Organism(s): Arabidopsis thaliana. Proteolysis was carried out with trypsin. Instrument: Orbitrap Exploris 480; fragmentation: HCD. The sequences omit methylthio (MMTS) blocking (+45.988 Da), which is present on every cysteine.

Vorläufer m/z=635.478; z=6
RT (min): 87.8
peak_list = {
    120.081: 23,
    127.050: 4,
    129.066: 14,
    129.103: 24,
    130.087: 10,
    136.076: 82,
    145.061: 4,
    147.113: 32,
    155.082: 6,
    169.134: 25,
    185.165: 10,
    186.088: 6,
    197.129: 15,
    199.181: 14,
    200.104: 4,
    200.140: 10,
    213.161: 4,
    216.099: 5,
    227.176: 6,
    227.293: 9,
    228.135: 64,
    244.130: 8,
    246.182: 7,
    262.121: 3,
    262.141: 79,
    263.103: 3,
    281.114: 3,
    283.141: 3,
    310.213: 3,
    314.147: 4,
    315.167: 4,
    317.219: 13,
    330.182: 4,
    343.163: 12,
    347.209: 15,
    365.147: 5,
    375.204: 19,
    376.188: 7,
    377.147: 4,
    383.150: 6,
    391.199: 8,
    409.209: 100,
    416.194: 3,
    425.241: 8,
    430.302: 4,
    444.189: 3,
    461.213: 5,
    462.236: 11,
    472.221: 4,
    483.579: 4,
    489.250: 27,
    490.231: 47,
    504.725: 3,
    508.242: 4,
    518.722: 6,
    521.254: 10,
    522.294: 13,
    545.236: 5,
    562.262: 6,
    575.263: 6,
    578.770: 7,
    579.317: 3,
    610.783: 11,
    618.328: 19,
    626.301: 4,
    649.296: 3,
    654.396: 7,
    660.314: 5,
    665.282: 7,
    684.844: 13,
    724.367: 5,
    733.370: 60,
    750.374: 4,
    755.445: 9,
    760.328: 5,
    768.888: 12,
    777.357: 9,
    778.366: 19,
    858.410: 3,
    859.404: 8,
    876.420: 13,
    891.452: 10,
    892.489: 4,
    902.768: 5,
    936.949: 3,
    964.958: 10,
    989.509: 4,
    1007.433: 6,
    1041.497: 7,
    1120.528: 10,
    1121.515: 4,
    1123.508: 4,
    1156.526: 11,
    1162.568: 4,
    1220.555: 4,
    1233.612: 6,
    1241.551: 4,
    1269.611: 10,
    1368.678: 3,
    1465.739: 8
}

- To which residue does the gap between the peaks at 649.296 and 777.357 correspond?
  A difference of 128.061 is observed; it matches glutamine (Q), residue mass 128.059.

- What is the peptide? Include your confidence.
  * GAANFTSQVIIMNHPGQIGN[Deamidated]GYAPVLDCHTSHIAVK	fairly high, 90%

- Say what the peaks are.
  136.076  imm(Y)
228.135  int QV
733.370  y13 2+
147.113  y1
489.250  y13 3+
169.134  int PV-CO
129.103  y1-H2O
120.081  imm(F)
197.129  int PV
129.066  b2
199.181  int II-CO
684.844  y12 2+
317.219  y3
876.420  b9
768.888  y14 2+
343.163  int IGN[Deamidated]G
1156.526  y10
130.087  y1-NH3
185.165  int VI-CO
1269.611  y11
521.254  y9 2+
200.140  int QV-CO
964.958  y18 2+
777.357  b8
755.445  y7
1465.739  y13
859.404  b9-NH3
425.241  int PVLD
654.396  y6
578.770  y10 2+
1041.497  y9
246.182  y2
383.150  int MNH
186.088  int AN
227.176  int II
562.262  b6
155.082  int PG
216.099  int SQ
724.367  y13-H2O 2+
760.328  b8-NH3
545.236  b6-NH3
902.768  y25 3+
461.213  b5
315.167  int SQV
430.302  y4
626.301  y11-H2O 2+
200.104  b3
1162.568  y22 2+
989.509  b10
314.147  b4
213.161  int VI
283.141  int PGQ
649.296  b7
310.213  int PVL
262.121  int NF
858.410  b9-H2O
1368.678  y12
444.189  b5-NH3

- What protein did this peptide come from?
  Elongation factor 1-alpha 1 (A1, P0DH99), residues 324 to 359 (not unique: other genes encoding it, 3).

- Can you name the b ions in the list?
  b2, b3, b4, b5, b6, b7, b8, b9 and b10.